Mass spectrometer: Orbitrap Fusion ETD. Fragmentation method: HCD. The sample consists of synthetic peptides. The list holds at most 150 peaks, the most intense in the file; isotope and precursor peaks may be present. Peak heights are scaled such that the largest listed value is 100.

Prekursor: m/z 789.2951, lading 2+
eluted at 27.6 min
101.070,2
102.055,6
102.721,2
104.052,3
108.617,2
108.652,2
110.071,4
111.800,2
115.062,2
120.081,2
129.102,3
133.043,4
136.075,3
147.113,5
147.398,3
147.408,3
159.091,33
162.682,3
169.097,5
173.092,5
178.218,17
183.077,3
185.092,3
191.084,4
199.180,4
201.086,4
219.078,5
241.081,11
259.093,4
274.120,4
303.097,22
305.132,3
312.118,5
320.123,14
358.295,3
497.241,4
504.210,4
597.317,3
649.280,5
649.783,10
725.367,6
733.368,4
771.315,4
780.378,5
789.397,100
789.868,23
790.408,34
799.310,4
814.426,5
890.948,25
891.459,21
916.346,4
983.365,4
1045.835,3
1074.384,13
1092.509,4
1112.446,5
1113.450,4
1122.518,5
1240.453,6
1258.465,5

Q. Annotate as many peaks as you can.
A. 159.091 imm W | 320.123 y(2) | 1074.384 b(9) | 1240.453 b(11)-H2O | 1112.446 y(9) | 1258.465 b(11) | 219.078 b(2) | 916.346 y(7) | 504.210 y(4) | 110.071 imm H | 799.310 b(7) | 1113.450 y(9) M+1 | 191.084 a(2) | 133.043 imm C(cam) | 104.052 imm M

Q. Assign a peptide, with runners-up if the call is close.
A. MSSC[+57.0215]PVHDC[+57.0215]PSWD - 99%

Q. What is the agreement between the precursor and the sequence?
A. The calculated m/z is 789.2945, so the error is +0.7 ppm.

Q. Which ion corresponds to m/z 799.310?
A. The ion observed at m/z 799.310 is b(7). It represents the first 7 residues (MSSCPVH), charge 1+.

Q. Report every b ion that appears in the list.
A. b2, b7, b9 and b11.

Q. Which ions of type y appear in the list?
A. y2, y4, y7 and y9.